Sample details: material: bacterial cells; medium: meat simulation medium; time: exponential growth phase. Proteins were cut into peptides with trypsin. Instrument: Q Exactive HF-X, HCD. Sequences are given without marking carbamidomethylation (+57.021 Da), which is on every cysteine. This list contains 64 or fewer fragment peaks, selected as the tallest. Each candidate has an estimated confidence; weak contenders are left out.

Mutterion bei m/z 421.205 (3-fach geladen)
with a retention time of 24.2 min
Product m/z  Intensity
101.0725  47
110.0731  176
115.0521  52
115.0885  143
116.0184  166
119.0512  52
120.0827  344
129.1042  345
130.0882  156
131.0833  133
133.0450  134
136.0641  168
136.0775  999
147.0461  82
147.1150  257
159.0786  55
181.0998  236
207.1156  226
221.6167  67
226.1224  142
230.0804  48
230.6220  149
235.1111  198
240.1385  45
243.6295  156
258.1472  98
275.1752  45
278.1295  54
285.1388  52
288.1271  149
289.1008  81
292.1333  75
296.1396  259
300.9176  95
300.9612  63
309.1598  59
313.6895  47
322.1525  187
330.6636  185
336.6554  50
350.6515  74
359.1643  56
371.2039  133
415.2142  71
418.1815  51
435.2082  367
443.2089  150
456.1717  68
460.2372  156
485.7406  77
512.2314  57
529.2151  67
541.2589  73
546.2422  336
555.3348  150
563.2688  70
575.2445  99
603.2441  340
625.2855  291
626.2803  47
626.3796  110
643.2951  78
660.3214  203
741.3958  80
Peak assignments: 147.1150: y1 | 555.3348: y5 | 313.6895: y6(2+) | 741.3958: y7 | 371.2039: y7(2+) | 485.7406: y10(2+) | 292.1333: b2 | 129.1042: y1-H2O | 130.0882: y1-NH3 | 541.2589: y11-NH3(2+) | 230.0804: internal-GGD | 278.1295: internal-GHT-H2O | 296.1396: internal-GHT | 101.0725: immonium Q | 110.0731: immonium H | 136.0775: immonium Y
Interpretation: YQGGDN[Deamidated]AGHTIK
Confidence: 0.80
Alternatives: none